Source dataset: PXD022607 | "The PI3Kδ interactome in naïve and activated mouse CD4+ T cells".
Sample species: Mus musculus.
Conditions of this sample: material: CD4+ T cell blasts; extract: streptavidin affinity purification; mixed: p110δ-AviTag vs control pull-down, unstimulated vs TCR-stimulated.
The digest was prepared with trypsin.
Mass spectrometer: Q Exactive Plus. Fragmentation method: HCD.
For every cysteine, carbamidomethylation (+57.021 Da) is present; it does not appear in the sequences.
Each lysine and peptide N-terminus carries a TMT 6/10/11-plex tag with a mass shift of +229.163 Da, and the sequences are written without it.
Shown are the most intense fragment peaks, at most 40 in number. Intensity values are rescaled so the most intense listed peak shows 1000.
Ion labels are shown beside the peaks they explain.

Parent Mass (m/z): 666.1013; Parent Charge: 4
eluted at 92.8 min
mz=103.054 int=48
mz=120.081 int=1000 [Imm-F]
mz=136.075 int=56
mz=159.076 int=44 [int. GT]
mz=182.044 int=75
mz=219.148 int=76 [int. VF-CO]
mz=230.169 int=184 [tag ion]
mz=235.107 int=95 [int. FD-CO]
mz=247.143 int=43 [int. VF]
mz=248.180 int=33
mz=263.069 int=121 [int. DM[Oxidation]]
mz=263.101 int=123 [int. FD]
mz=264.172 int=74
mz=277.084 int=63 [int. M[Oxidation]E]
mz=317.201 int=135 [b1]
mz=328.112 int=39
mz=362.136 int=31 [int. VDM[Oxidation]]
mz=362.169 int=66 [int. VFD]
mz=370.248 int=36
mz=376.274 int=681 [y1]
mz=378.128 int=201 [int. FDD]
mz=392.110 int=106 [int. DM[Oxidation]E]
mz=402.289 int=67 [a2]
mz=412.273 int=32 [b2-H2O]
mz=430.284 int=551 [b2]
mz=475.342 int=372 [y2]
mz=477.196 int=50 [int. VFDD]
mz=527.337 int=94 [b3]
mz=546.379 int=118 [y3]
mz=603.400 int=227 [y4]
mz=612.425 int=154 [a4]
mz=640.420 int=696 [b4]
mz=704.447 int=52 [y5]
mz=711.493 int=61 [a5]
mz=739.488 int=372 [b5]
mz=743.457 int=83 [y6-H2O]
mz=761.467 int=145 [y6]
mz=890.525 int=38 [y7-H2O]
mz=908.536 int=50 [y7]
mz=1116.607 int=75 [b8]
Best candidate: SLPIVFDDFVDM[Oxidation]EFGTGAVK
Reliability: very high, 99%
Elemental formula: C117[13C]8H191N23[15N]2O36S; Calculated monoisotopic mass: 2660.3813 Da; Mass error: -2.0 ppm; Protein match: Valine--tRNA ligase (Vars1, Q9Z1Q9); Location: 571-590; Taxon: Mus musculus; Observed mass: 2660.376 Da